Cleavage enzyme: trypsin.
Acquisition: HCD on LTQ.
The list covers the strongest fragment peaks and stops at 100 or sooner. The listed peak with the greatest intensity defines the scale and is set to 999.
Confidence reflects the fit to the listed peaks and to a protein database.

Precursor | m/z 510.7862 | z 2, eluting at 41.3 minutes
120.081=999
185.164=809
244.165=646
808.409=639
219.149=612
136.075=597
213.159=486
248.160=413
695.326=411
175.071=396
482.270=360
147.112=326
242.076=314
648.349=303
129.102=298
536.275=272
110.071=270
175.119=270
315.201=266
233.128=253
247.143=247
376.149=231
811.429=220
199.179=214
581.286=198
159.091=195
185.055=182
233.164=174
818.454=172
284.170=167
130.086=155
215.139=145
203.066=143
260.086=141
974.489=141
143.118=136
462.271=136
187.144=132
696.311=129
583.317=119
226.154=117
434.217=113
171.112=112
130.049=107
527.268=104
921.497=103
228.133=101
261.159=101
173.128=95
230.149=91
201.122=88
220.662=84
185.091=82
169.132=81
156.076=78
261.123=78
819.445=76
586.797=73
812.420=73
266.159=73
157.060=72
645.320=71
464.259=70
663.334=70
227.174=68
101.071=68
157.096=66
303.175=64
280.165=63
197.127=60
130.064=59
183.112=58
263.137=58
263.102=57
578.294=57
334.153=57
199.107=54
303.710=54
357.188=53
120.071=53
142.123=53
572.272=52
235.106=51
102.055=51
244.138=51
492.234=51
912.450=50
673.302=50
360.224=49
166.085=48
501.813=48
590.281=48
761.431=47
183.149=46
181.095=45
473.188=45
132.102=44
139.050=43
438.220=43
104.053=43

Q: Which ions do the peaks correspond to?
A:
175.119  y1
303.175  y2
434.217  y3
581.286  y4
695.326  y5
808.409  y6
921.497  y7
213.159  b2
185.164  a2
101.071  Q immonium
104.053  M immonium
120.081  F immonium

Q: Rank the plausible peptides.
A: VLLNFMQR
Confidence: 99%
Further peaks fit a co-eluting peptide: DSGLWFAPK, 2+, precursor 510.76. Ions: y1 147.112, b2 203.066, y2 244.165, b3 260.086, y3 315.201, y4 462.271, y5 648.349, y6 761.431, y7 818.454